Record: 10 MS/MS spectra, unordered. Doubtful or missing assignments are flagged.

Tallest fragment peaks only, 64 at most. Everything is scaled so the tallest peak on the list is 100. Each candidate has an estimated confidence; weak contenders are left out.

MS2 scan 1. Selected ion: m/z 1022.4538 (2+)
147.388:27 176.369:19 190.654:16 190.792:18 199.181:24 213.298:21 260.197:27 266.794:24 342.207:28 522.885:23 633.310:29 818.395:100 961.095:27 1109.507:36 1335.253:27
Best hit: LLDAM(ox)C(cam)NTYQGQDEEIK
Confidence: 90%
Competing matches: nothing close
Chemical formula: C84H134N22O33S2
Calculated mass: 2042.8925 Da
Precursor error: +0.3 ppm
Backbone bonds with an ion: 5 of 16
Protein: Protein PTCD3 homolog, mitochondrial-like (LOC113508484, A0A7E5X4M0)
Observed mass: 2042.893 Da
Fragment matches:
147.388 27 ?
176.369 19 ?
190.654 16 ?
190.792 18 ?
199.181 24 a2
213.298 21 ?
260.197 27 y2
266.794 24 ?
342.207 28 b3
522.885 23 ?
633.310 29 y5
818.395 100 y7
961.095 27 ?
1109.507 36 y9
1335.253 27 ?

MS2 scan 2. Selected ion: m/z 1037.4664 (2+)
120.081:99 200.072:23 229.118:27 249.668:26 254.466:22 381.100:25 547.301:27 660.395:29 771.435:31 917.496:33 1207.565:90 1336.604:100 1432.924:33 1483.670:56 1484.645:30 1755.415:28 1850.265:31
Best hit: LDFTDFEEC(cam)EQIMLQR
Confidence: 90%
Competing matches: nothing close
Chemical formula: C89H136N22O31S2
Calculated mass: 2072.9183 Da
Precursor error: -0.0 ppm
Backbone bonds with an ion: 4 of 15
Protein: Translation initiation factor eIF2B subunit alpha (LOC113492631, A0A7E5VCI0)
Observed mass: 2072.918 Da
Fragment matches:
120.081 99 imm. F
200.072 23 ?
229.118 27 b2
249.668 26 ?
254.466 22 ?
381.100 25 ?
547.301 27 y4
660.395 29 y5
771.435 31 ?
917.496 33 y7
1207.565 90 ?
1336.604 100 ?
1432.924 33 ?
1483.670 56 ?
1484.645 30 ?
1755.415 28 ?
1850.265 31 ?

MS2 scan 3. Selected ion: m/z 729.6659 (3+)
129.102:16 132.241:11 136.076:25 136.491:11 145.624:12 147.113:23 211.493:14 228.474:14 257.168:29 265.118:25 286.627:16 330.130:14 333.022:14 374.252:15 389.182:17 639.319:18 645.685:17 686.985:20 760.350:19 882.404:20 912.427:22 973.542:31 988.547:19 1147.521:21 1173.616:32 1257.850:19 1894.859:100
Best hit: EYGLFRDEHQDFKDEMK
Confidence: 90%
Competing matches: nothing close
Chemical formula: C96H139N25O32S
Calculated mass: 2185.9739 Da
Precursor error: +0.9 ppm
Backbone bonds with an ion: 4 of 16
Observed mass: 2185.976 Da
Fragment matches:
129.102 16 y1-18
132.241 11 ?
136.076 25 imm. Y
136.491 11 ?
145.624 12 ?
147.113 23 y1
211.493 14 ?
228.474 14 ?
257.168 29 ?
265.118 25 a2
286.627 16 ?
330.130 14 ?
333.022 14 ?
374.252 15 ?
389.182 17 y3-18
639.319 18 ?
645.685 17 ?
686.985 20 ?
760.350 19 ?
882.404 20 ?
912.427 22 y7
973.542 31 ?
988.547 19 ?
1147.521 21 b9
1173.616 32 ?
1257.850 19 ?
1894.859 100 y15

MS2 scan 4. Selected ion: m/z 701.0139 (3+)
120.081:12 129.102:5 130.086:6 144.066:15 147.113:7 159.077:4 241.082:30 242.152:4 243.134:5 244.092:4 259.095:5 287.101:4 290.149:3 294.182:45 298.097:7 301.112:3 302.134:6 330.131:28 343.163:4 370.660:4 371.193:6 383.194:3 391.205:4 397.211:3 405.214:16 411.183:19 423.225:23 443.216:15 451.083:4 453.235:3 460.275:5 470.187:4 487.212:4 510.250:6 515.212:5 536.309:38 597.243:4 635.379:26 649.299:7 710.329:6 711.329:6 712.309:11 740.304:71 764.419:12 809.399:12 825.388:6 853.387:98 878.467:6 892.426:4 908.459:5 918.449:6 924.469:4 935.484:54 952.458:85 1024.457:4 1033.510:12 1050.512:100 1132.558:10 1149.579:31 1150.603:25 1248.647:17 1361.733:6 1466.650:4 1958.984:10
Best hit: (ac)-TDALC(cam)HLVVDGNEVLEFK
Confidence: 99%
Competing matches: nothing close
Chemical formula: C92H145N23O31S
Calculated mass: 2100.0198 Da
Precursor error: +0.1 ppm
Backbone bonds with an ion: 16 of 17
Observed mass: 2100.020 Da
Fragment matches:
120.081 12 imm. F
129.102 5 y1-18
130.086 6 y1-17
144.066 15 b1
147.113 7 y1
159.077 4 ?
241.082 30 b2-18
242.152 4 ?
243.134 5 internal LE
244.092 4 internal NE
259.095 5 b2
287.101 4 internal DGN
290.149 3 ?
294.182 45 y2
298.097 7 internal C(cam)H
301.112 3 internal GNE
302.134 6 a3
330.131 28 b3
343.163 4 internal NEV
370.660 4 b6(2+)
371.193 6 internal VVDG
383.194 3 ?
391.205 4 ?
397.211 3 ?
405.214 16 y3-18
411.183 19 internal LC(cam)H
423.225 23 y3
443.216 15 b4
451.083 4 ?
453.235 3 ?
460.275 5 ?
470.187 4 ?
487.212 4 ?
510.250 6 internal C(cam)HLV
515.212 5 ?
536.309 38 y4
597.243 4 ?
635.379 26 y5
649.299 7 ?
710.329 6 ?
711.329 6 ?
712.309 11 a6
740.304 71 b6
764.419 12 y6
809.399 12 ?
825.388 6 ?
853.387 98 b7
878.467 6 y7
892.426 4 ?
908.459 5 ?
918.449 6 y8-17
924.469 4 a8
935.484 54 y8
952.458 85 b8
1024.457 4 ?
1033.510 12 b9-18
1050.512 100 y9
1132.558 10 y10-17
1149.579 31 y10
1150.603 25 ?
1248.647 17 y11
1361.733 6 y12
1466.650 4 b13
1958.984 10 ?

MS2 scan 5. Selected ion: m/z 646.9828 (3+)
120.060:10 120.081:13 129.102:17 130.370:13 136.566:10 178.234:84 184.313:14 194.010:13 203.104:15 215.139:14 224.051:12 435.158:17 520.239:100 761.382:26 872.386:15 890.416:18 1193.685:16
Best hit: TEGM(ox)IISSTIEQLSGDNK
Confidence: 60%
Competing matches: nothing close
Observed mass: 1937.927 Da
Fragment matches:
120.060 10 ?
120.081 13 ?
129.102 17 y1-18
130.370 13 ?
136.566 10 ?
178.234 84 ?
184.313 14 ?
194.010 13 ?
203.104 15 a2
215.139 14 internal TI
224.051 12 ?
435.158 17 b4
520.239 100 y5
761.382 26 y7
872.386 15 ?
890.416 18 y8
1193.685 16 ?

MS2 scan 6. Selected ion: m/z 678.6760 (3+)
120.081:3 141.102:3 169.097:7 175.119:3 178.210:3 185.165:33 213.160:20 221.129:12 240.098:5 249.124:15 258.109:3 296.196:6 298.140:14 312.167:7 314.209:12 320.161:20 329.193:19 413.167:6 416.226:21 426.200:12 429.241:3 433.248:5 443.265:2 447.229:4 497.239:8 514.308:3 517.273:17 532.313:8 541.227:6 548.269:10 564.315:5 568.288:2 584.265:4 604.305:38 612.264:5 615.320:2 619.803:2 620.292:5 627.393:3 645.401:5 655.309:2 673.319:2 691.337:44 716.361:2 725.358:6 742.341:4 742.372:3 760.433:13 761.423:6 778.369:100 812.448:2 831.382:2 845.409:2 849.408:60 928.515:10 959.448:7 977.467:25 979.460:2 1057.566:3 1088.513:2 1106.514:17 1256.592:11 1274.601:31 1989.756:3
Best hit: LVTFALDPAEQASSSTSPGR
Confidence: 99%
Competing matches: nothing close
Chemical formula: C87H140N24O32
Calculated mass: 2033.0065 Da
Precursor error: -0.2 ppm
Backbone bonds with an ion: 15 of 19
Protein: Inositol polyphosphate 5-phosphatase K-like isoform X1 (LOC113498844, A0A7E5W2C2)
Observed mass: 2033.006 Da
Fragment matches:
120.081 3 imm. F
141.102 3 internal PA-28
169.097 7 internal PA
175.119 3 y1
178.210 3 ?
185.165 33 a2
213.160 20 b2
221.129 12 internal TF-28
240.098 5 internal EQ-18
249.124 15 internal TF
258.109 3 internal EQ
296.196 6 b3-18
298.140 14 internal PAE
312.167 7 y3-17
314.209 12 b3
320.161 20 internal TFA
329.193 19 y3
413.167 6 internal DPAE
416.226 21 y4
426.200 12 internal PAEQ
429.241 3 ?
433.248 5 internal TFAL
443.265 2 b4-18
447.229 4 ?
497.239 8 internal PAEQA
514.308 3 b5-18
517.273 17 y5
532.313 8 b5
541.227 6 ?
548.269 10 ?
564.315 5 ?
568.288 2 ?
584.265 4 internal PAEQAS
604.305 38 y6
612.264 5 ?
615.320 2 ?
619.803 2 ?
620.292 5 ?
627.393 3 b6-18
645.401 5 b6
655.309 2 ?
673.319 2 ?
691.337 44 y7
716.361 2 ?
725.358 6 ?
742.341 4 ?
742.372 3 ?
760.433 13 b7
761.423 6 ?
778.369 100 y8
812.448 2 ?
831.382 2 ?
845.409 2 ?
849.408 60 y9
928.515 10 b9
959.448 7 y10-18
977.467 25 y10
979.460 2 ?
1057.566 3 b10
1088.513 2 ?
1106.514 17 y11
1256.592 11 y13-18
1274.601 31 y13
1989.756 3 ?

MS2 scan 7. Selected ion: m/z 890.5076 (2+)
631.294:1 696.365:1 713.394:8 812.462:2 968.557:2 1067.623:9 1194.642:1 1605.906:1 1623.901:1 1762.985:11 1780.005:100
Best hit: RTGAIVDVPVGEQLLGR
Confidence: 90%
Competing matches: nothing close
Chemical formula: C77H134N24O24
Calculated mass: 1779.0003 Da
Precursor error: +0.2 ppm
Backbone bonds with an ion: 5 of 16
Observed mass: 1779.001 Da
Fragment matches:
631.294 1 ?
696.365 1 b7-17
713.394 8 b7
812.462 2 b8
968.557 2 y9
1067.623 9 y10
1194.642 1 b12
1605.906 1 b16
1623.901 1 y16
1762.985 11 ?
1780.005 100 precursor

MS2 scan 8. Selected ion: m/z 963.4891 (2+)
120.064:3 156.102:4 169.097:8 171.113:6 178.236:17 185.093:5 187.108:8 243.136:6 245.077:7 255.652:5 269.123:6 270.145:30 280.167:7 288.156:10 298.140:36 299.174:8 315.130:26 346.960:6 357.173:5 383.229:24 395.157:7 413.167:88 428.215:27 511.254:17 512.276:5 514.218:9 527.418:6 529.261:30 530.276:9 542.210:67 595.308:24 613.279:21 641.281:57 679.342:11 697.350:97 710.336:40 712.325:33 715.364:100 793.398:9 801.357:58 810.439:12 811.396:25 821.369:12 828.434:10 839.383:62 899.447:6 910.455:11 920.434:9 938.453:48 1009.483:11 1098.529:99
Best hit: SVTIENAIPSLPAEDEVAA
Confidence: 90%
Competing matches: nothing close
Chemical formula: C83H136N20O32
Calculated mass: 1924.9630 Da
Precursor error: +0.4 ppm
Backbone bonds with an ion: 6 of 18
Protein: Structural maintenance of chromosomes protein (LOC113499145, A0A7E5W3U5)
Observed mass: 1924.964 Da
Fragment matches:
120.064 3 ?
156.102 4 ?
169.097 8 b2-18
171.113 6 ?
178.236 17 ?
185.093 5 ?
187.108 8 b2
243.136 6 ?
245.077 7 ?
255.652 5 ?
269.123 6 ?
270.145 30 b3-18
280.167 7 ?
288.156 10 b3
298.140 36 internal PAE
299.174 8 ?
315.130 26 internal ENA
346.960 6 ?
357.173 5 ?
383.229 24 b4-18
395.157 7 ?
413.167 88 internal PAED
428.215 27 internal IENA
511.254 17 ?
512.276 5 b5-18
514.218 9 ?
527.418 6 ?
529.261 30 ?
530.276 9 b5
542.210 67 internal PAEDE
595.308 24 internal PSLPAE
613.279 21 ?
641.281 57 internal PAEDEV
679.342 11 ?
697.350 97 b7-18
710.336 40 ?
712.325 33 ?
715.364 100 b7
793.398 9 ?
801.357 58 y8
810.439 12 b8-18
811.396 25 ?
821.369 12 ?
828.434 10 b8
839.383 62 ?
899.447 6 ?
910.455 11 ?
920.434 9 ?
938.453 48 ?
1009.483 11 ?
1098.529 99 y11

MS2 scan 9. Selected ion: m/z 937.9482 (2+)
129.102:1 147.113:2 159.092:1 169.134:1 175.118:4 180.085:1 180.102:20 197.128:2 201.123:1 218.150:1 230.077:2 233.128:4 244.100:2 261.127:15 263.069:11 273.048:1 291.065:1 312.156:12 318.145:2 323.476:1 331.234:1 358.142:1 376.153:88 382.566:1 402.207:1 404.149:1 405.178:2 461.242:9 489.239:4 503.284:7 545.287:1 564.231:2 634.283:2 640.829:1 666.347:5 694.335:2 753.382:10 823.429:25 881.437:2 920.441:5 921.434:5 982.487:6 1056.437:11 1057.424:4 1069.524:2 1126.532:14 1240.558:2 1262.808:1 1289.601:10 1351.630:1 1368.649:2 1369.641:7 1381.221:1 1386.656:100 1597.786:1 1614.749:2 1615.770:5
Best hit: LM(ox)DLPYGSTQSYGDLAK
Confidence: 99%
Competing matches: nothing close
Chemical formula: C82H127N19O29S
Calculated mass: 1873.8768 Da
Precursor error: +2.7 ppm
Backbone bonds with an ion: 14 of 16
Protein: Methylated-DNA--protein-cysteine methyltransferase (LOC113508104, A0A7E5X2I2)
Observed mass: 1873.882 Da
Fragment matches:
129.102 1 y1-18
147.113 2 y1
159.092 1 ?
169.134 1 ?
175.118 4 ?
180.085 1 ?
180.102 20 ?
197.128 2 b2-64
201.123 1 y2-17
218.150 1 y2
230.077 2 ?
233.128 4 ?
244.100 2 ?
261.127 15 b2
263.069 11 internal M(ox)D
273.048 1 ?
291.065 1 ?
312.156 12 b3-64
318.145 2 internal PYG
323.476 1 ?
331.234 1 y3
358.142 1 b3-18
376.153 88 b3
382.566 1 ?
402.207 1 ?
404.149 1 ?
405.178 2 internal PYGS
461.242 9 a4
489.239 4 b4
503.284 7 y5
545.287 1 ?
564.231 2 ?
634.283 2 internal PYGSTQ
640.829 1 ?
666.347 5 y6
694.335 2 ?
753.382 10 y7
823.429 25 ?
881.437 2 y8
920.441 5 ?
921.434 5 ?
982.487 6 y9
1056.437 11 ?
1057.424 4 ?
1069.524 2 y10
1126.532 14 y11
1240.558 2 ?
1262.808 1 ?
1289.601 10 y12
1351.630 1 ?
1368.649 2 y13-18
1369.641 7 ?
1381.221 1 ?
1386.656 100 y13
1597.786 1 ?
1614.749 2 ?
1615.770 5 ?

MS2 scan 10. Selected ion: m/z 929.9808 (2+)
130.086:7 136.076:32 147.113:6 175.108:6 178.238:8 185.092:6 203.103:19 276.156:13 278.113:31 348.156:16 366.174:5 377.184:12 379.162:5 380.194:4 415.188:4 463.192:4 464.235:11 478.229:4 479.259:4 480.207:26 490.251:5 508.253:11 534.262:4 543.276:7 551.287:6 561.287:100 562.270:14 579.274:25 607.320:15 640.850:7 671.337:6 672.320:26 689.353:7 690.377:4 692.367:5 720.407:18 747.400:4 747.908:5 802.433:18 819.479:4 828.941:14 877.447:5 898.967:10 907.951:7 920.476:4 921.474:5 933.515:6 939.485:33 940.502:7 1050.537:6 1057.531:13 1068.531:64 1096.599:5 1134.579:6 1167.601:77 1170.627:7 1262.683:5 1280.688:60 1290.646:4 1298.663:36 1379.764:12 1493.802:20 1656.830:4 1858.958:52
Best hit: TTYNVLVEHLQPSTEK
Confidence: 99%
Competing matches: nothing close
Chemical formula: C82H131N21O28
Calculated mass: 1857.9472 Da
Precursor error: -0.1 ppm
Backbone bonds with an ion: 13 of 15
Observed mass: 1857.947 Da
Fragment matches:
130.086 7 y1-17
136.076 32 imm. Y
147.113 6 y1
175.108 6 a2
178.238 8 ?
185.092 6 b2-18
203.103 19 b2
276.156 13 y2
278.113 31 internal YN
348.156 16 b3-18
366.174 5 internal VEH
377.184 12 internal YNV
379.162 5 internal TYN
380.194 4 internal EHL
415.188 4 ?
463.192 4 b4-17
464.235 11 y4
478.229 4 internal TYNV
479.259 4 internal LVEH
480.207 26 b4
490.251 5 ?
508.253 11 internal EHLQ
534.262 4 ?
543.276 7 y5-18
551.287 6 ?
561.287 100 y5
562.270 14 ?
579.274 25 b5
607.320 15 ?
640.850 7 y11(2+)
671.337 6 y6-18
672.320 26 y6-17
689.353 7 y6
690.377 4 y12(2+)
692.367 5 b6
720.407 18 ?
747.400 4 y13(2+)
747.908 5 y13(2+) M+1
802.433 18 y7
819.479 4 ?
828.941 14 y14(2+)
877.447 5 ?
898.967 10 ?
907.951 7 ?
920.476 4 b8
921.474 5 precursor-17(2+)
933.515 6 ?
939.485 33 y8
940.502 7 ?
1050.537 6 y9-18
1057.531 13 b9
1068.531 64 y9
1096.599 5 ?
1134.579 6 ?
1167.601 77 y10
1170.627 7 b10
1262.683 5 y11-18
1280.688 60 y11
1290.646 4 ?
1298.663 36 b11
1379.764 12 y12
1493.802 20 y13
1656.830 4 y14
1858.958 52 precursor

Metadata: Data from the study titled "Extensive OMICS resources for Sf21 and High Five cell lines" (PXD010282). Species in the dataset: Spodoptera frugiperda and Trichoplusia ni. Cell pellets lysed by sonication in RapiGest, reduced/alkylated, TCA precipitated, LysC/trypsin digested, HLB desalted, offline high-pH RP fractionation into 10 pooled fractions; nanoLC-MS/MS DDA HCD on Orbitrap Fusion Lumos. Enzyme used for proteolysis: trypsin. Fragment m/z values are singly charged equivalents where a charge could be assigned, and as recorded otherwise.